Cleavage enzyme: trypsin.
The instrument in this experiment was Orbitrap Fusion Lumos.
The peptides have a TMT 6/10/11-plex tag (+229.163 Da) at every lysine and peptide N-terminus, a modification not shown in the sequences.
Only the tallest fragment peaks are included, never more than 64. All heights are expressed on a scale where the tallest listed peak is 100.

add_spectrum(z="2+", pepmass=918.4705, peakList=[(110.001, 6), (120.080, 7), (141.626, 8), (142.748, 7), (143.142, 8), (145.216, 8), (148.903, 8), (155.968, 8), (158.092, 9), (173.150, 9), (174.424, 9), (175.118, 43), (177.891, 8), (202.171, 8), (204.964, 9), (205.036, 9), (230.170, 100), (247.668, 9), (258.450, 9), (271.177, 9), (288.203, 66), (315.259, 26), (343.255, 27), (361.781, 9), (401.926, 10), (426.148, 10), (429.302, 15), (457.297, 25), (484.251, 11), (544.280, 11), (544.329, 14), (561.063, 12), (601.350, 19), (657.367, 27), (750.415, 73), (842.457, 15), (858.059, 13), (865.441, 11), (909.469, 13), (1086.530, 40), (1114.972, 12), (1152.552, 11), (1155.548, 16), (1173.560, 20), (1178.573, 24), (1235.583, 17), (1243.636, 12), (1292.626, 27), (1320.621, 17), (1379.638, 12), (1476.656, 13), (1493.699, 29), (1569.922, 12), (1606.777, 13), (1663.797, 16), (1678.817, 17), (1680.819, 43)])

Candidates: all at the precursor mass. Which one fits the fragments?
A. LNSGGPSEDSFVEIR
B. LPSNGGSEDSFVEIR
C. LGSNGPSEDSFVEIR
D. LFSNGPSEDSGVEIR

A fits best. The b and y ions that match come to 16 for A, 10 for B, 13 for C and 5 for D.

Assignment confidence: almost certain
Peak identities: cleaved tag 230.170 | y(6) 750.415 | y(2) 288.203 | y(1) 175.118 | b(9) 1086.530 | y(14) 1493.699 | a(11) 1292.626 | b(1) 343.255 | a(1) 315.259 | b(2) 457.297 | y(10) 1178.573 | b(10) 1173.560 | b(4) 601.350 | b(11) 1320.621 | y(11) 1235.583 | b(10)-H2O 1155.548 | a(2) 429.302 | b(7) 842.457 | b(3) 544.329 | prec-H2O^2 909.469 | y(14)-NH3 1476.656 | y(13) 1379.638 | y(7) 865.441 | y(2)-NH3 271.177 | y(1)-NH3 158.092 | imm(F) 120.080